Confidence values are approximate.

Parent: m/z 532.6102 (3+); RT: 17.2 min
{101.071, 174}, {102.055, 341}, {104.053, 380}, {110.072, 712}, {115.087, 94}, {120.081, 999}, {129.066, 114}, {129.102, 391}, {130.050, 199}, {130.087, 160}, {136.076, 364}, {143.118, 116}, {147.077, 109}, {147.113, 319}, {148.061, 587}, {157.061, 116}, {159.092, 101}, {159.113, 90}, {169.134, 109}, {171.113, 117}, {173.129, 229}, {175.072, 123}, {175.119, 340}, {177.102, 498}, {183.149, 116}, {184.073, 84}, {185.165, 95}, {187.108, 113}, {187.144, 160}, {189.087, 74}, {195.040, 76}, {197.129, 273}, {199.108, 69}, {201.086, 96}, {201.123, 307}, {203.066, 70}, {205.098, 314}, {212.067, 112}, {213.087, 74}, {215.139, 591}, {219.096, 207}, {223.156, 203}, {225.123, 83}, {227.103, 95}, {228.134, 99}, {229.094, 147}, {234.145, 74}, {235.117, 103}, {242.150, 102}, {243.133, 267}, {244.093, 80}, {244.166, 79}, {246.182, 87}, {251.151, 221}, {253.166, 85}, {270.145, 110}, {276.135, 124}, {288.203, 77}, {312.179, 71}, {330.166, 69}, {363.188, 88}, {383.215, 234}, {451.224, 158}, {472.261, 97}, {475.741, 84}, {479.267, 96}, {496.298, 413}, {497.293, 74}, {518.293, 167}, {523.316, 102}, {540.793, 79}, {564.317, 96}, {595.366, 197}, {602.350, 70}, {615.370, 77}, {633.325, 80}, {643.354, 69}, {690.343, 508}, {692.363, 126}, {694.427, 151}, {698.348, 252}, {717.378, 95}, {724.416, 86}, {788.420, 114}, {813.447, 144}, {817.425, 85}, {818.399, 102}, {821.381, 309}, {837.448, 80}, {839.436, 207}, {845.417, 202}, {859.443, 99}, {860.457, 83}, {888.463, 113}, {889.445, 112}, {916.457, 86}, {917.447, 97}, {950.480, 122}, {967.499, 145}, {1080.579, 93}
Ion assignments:
101.07: Q immonium
102.06: E immonium
110.07: H immonium
175.12: y(1)
212.07: b(2)-NH3
229.09: b(2)
312.18: y(2)
383.22: y(3)
475.74: y(8)-NH3++
479.27: y(4)-NH3
496.30: y(4)
540.79: y(9)++
595.37: y(5)
724.42: y(6)
839.44: y(7)
950.48: y(8)-NH3
967.50: y(8)
1080.58: y(9)
First choice: NNTSVIQDEVLAHR, confident
Modifications: none
Chemical formula: C66H110N22O24
Calculated mass: 1594.8063 Da
Share of listed intensity explained: 21%
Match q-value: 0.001
Protein match: DNA-directed RNA polymerases I and III subunit RPAC1 (RPC40, P07703)
Location: 87-100
Protein's organism: Saccharomyces cerevisiae
Observed mass: 1594.809 Da
Peptide ends: one end was not made by the enzyme

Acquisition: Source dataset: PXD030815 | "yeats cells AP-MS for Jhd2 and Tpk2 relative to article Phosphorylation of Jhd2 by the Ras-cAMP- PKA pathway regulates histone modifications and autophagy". Material from Saccharomyces cerevisiae was analysed. The sample: material: affinity-purified protein complexes from cell lysate; medium: YPD rich medium; time: grown to OD600 1.0; extract: anti-FLAG or IgG bead affinity purification, on-bead trypsin digest. The sample was digested using trypsin. Mass spectrometer: Q Exactive HF. Fragmentation method: HCD.